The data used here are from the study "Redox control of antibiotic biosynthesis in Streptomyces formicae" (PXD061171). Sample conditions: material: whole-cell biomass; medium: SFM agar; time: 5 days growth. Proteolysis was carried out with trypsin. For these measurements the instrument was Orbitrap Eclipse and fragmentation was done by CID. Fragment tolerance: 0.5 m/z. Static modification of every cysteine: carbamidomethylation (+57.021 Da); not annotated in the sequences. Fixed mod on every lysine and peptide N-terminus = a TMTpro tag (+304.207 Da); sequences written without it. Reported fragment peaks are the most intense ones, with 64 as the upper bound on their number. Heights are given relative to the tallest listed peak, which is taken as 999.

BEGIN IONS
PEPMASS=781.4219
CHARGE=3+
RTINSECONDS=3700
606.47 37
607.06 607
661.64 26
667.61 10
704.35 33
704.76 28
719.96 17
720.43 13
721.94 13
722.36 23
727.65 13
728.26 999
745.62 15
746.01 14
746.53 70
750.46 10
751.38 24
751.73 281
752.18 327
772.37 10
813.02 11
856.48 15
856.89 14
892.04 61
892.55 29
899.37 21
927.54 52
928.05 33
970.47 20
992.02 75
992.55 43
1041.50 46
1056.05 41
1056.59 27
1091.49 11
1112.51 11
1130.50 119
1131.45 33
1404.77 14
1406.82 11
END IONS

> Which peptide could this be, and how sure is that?
GAYALKPEEGSAAEQAAA
Estimated confidence: confident

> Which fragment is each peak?
b6 2+ = 607.06; b12 2+ = 892.04; b13 2+ = 927.54; b14 2+ = 992.02; b15 2+ = 1056.05; y12 = 1130.50; y12 iso1 = 1131.45

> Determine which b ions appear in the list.
b6, b12, b13, b14 and b15.

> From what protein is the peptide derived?
NADPH-dependent F420 reductase (npdG, A0ABY3WT68), residues 132 to 149 (not unique: other genes encoding it, 1).

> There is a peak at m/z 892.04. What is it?
The peak at m/z 892.04 is the ion b12 2+, which here means the first 12 residues (GAYALKPEEGSA), charge 2+.